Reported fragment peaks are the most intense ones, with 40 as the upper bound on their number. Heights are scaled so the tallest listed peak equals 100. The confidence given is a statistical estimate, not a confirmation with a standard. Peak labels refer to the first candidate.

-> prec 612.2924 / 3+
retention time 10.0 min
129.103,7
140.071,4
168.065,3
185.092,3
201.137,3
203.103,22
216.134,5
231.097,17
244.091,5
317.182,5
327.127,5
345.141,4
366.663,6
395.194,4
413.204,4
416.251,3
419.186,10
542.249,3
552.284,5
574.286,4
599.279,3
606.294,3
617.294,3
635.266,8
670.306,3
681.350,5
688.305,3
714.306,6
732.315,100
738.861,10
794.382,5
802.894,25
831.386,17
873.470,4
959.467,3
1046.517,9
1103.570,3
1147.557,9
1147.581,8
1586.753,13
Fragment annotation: [(203.103, "a2"), (216.134, "int. SK"), (231.097, "b2"), (244.091, "int. QD"), (317.182, "int. TSK"), (327.127, "int. QDT-H2O"), (345.141, "int. QDT"), (366.663, "y6 2+"), (413.204, "int. VPTD"), (416.251, "int. TSKV"), (419.186, "y3"), (552.284, "b10 2+"), (574.286, "y10 2+"), (599.279, "int. PTDRE"), (606.294, "prec-H2O 3+"), (635.266, "y5"), (670.306, "b6-H2O"), (681.350, "y12 2+"), (688.305, "b6"), (714.306, "y6-H2O"), (732.315, "y6"), (738.861, "y13 2+"), (794.382, "y14-NH3 2+"), (802.894, "y14 2+"), (831.386, "y7"), (959.467, "y8"), (1046.517, "y9"), (1103.570, "b10"), (1147.557, "y10"), (1586.753, "y14-H2O")]
Ranked matches:
- TEQDTITSKVPTDRED (0.99)
PTMs: none
Precursor error: -2.1 ppm
Share of listed intensity explained: 88%
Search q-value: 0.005
Source protein: Semaphorin-4D (SEMA4D, Q92854)
Protein positions: 817-832
Precursor neutral mass: 1833.855 Da

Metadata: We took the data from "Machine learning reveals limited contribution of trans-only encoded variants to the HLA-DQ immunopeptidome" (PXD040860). Taxonomy: Homo sapiens. The sample: run type: fraction series; strain: IHW09060; material: HLA-homozygous B lymphoblastoid cells; medium: RPMI with 15% fetal bovine serum and sodium pyruvate; extract: HLA-DQ-bound peptides (SPVL3 antibody affinity eluate); fraction: RP-HPLC fraction 16. Keep in mind that nobody digested this sample with a protease before measuring it. MS instrument: TripleTOF 5600.